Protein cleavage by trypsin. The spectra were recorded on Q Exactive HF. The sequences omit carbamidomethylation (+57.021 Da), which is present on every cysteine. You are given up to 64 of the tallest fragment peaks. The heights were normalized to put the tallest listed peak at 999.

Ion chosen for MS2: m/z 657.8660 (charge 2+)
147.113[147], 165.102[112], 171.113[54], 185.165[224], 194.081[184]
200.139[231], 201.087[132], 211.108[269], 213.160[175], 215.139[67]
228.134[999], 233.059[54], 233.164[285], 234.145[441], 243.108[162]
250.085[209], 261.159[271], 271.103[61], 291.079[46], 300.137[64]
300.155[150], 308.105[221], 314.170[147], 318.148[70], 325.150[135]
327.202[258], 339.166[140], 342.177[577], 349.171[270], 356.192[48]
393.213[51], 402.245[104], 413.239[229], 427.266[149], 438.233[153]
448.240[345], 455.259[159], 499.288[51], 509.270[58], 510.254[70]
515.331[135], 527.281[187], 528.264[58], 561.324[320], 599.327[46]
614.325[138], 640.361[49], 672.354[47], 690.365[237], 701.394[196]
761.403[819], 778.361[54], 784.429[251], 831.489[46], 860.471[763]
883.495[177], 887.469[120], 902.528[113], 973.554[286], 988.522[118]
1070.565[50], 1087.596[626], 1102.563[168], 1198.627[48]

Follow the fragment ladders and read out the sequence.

Neutral precursor mass: 1313.717 Da, from m/z 657.8660 at charge 2+.

For the y series, read from the C-terminus and start from water plus a proton (19.018):
y1 147.113: +128.095 = K
y2 234.145: +87.032 = S
y3 349.171: +115.026 = D
y4 448.240: +99.069 = V
y5 561.324: +113.084 = L/I
y6 690.365: +129.041 = E
y7 761.403: +71.038 = A
y8 860.471: +99.068 = V
y9 973.554: +113.083 = L/I
y10 1087.596: +114.042 = N
Spacing between the final y ion and MH+: 227.13 = a gap that fits A + R, or L/I + N, or Q + V (order open)

Series: b; read from: N-terminus; start: a proton (1.007):
b2 228.134: +227.127 = a gap that fits A + R, or L/I + N, or Q + V (order open)
b3 342.177: +114.043 = N
b4 455.259: +113.082 = L/I

Partial sequence: {227.127}NLVAELVDSK. L = Leu or Ile.

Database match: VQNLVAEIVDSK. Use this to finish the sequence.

227.127 Da is VQ, whose residues add up to 227.127.
Peptide mass: 1313.719 Da (calculated).

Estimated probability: 99%
Fragment assignments:
147.113  y1
234.145  y2
349.171  y3
448.240  y4
561.324  y5
690.365  y6
761.403  y7
860.471  y8
973.554  y9
1087.596  y10
228.134  b2
342.177  b3
455.259  b4
672.354  y6-H2O
1070.565  y10-NH3
1198.627  y11-NH3
599.327  y11-H2O²⁺
211.108  b2-NH3
325.150  b3-NH3
438.233  b4-NH3
200.139  a2
427.266  a4
171.113  internal VA
185.165  internal LV-CO
201.087  internal AE
213.160  internal LV
243.108  internal QN
300.155  internal VAE
314.170  internal AEI
327.202  internal NLV
356.192  internal QNL
413.239  internal LVAE